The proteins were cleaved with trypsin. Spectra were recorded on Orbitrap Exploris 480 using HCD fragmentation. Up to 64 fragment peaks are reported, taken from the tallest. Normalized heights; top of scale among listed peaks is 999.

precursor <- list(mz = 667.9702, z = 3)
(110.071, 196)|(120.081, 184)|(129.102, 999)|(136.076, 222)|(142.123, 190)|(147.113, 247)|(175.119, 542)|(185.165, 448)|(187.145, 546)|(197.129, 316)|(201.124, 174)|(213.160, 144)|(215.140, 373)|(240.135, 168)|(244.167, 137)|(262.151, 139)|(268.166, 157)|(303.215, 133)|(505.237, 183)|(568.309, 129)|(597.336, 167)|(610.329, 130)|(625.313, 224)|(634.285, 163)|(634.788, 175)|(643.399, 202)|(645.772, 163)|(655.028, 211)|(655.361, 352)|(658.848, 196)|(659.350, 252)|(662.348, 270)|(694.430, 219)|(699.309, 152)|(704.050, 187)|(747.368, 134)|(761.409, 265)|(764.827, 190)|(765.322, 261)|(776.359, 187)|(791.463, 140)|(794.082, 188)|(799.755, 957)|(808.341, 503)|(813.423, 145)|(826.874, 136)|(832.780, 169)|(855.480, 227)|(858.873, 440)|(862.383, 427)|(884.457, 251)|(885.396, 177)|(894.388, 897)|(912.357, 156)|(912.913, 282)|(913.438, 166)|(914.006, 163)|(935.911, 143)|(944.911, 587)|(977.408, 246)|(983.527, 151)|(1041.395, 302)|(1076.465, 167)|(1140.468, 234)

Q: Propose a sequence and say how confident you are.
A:
* ITATSMEKVEM[+15.9949]MENESR (high)

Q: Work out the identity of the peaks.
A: 175.119 is y(1), 187.145 is a(2), 197.129 is b(2)-H2O, 215.140 is b(2), 262.151 is y(2), 268.166 is b(3)-H2O, 505.237 is y(4), 634.285 is y(5), 634.788 is y(10)^2, 699.309 is y(11)^2, 764.827 is y(12)^2, 765.322 is y(6), 808.341 is y(13)^2, 826.874 is y(14)-CH4SO^2, 858.873 is y(14)^2, 862.383 is y(15)-CH4SO^2, 894.388 is y(15)^2, 912.357 is y(7), 912.913 is y(16)-CH4SO^2, 935.911 is y(16)-H2O^2, 944.911 is y(16)^2, 977.408 is y(8)-CH4SO, 1041.395 is y(8), 1076.465 is y(9)-CH4SO, 1140.468 is y(9)

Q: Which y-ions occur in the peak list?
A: y1, y2, y4, y5, y6, y7, y8, y9, y10, y11, y12, y13, y14, y15 and y16.